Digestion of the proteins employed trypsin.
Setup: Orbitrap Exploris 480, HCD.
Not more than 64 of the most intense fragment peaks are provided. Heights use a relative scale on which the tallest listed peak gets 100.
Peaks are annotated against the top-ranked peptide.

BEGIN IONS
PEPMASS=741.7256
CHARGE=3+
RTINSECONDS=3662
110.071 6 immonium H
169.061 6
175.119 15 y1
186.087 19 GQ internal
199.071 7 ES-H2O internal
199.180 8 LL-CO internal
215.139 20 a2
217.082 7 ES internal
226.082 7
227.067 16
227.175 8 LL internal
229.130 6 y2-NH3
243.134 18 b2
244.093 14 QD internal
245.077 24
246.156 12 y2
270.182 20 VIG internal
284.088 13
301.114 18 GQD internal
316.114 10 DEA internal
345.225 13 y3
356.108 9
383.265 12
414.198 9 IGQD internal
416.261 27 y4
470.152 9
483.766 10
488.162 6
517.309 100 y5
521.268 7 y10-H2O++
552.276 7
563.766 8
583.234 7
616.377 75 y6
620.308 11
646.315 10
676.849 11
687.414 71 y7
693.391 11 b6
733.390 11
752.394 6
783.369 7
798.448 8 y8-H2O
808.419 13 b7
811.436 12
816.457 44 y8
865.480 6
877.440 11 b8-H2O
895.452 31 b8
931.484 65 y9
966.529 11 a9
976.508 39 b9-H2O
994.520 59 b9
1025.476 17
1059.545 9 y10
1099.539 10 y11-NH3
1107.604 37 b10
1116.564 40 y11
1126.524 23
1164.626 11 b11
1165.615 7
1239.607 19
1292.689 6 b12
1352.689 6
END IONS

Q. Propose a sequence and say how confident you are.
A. LESLLHDSVIGQDEAVTAVAR
Confidence: confident, 99%
Likely also present: EDENIGVIILTGANHGQGQEK, charge 3, m/z 741.37; its peaks: b2 245.077, b4 488.162, y6 646.315, y7 783.369, y10 1025.476, y11 1126.524, y12 1239.607, y13 1352.689